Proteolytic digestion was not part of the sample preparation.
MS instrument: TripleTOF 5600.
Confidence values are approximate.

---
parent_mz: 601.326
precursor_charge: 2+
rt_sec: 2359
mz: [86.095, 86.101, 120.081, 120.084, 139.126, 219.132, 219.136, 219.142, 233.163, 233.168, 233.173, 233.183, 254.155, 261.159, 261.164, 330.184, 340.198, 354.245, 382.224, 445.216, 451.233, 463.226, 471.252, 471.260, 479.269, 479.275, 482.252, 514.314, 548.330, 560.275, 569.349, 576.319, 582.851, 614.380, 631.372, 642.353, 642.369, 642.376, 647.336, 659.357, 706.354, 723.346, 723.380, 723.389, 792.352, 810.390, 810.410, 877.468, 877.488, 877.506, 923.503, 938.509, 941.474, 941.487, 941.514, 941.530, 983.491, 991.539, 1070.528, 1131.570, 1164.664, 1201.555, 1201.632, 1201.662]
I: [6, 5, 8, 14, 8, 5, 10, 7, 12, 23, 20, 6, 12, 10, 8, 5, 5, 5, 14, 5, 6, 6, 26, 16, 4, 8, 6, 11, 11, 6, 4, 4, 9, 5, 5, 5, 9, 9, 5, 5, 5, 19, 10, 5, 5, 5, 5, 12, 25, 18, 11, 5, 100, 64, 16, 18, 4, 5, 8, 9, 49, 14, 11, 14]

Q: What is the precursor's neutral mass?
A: The calculation (m/z − 1.00728) × 2 returns 1200.637 Da.

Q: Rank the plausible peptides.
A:
  FLPRQPPM(ox)SL (prob. 99%)

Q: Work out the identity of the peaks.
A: 86.095 = L/I immonium | 120.081 = F immonium | 219.132 = y2+ | 233.163 = a2+ | 261.159 = b2+ | 340.198 = b3-H2O+ | 445.216 = y4-H2O+ | 463.226 = y4+ | 471.252 = y8++ | 479.275 = internal PRQP | 514.314 = b4+ | 560.275 = y5+ | 614.380 = a5+ | 642.369 = b5+ | 877.488 = y8-CH4SO+ | 941.487 = y8+ | 1070.528 = b9+ | 1201.632 = precursor+

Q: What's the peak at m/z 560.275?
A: The ion y5+ accounts for m/z 560.275: the last 5 residues (PPMSL), charge 1+.

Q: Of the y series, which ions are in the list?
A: y2, y4, y5 and y8.

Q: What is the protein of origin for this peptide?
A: Protein flightless-1 homolog (FLII, Q13045), residues 881 to 890.